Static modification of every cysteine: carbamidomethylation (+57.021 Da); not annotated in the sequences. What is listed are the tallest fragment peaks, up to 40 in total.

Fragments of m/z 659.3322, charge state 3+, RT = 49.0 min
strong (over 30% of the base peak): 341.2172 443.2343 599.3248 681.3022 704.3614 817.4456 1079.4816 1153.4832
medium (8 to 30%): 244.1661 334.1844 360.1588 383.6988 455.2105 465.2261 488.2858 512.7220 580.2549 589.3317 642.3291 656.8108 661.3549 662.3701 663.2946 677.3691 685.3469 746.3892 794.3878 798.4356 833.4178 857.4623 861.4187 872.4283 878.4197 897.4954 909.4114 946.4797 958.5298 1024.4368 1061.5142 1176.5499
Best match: KEAIDQIVM[Oxidation]ADFGVPGNR (0.90)
Mass error: -4.3 ppm
Precursor neutral mass: 1974.975 Da
Order not fixed by the main ion series: K1-Q6, M9-A10, G13-V14, P15-R18
Labelled peaks: 341.2172 [internal QIV]; 443.2343 [y4]; 599.3248 [y6]; 685.3469 [b6]; 746.3892 [y7]; 798.4356 [b7]; 861.4187 [y8]; 897.4954 [b8]; 1079.4816 [y10]

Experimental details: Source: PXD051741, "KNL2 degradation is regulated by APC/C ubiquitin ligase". The biological material was derived from Arabidopsis thaliana. Sample details: extract: IgG bead affinity purification, in-gel tryptic digest. The proteins had been digested by trypsin. Measured on maXis.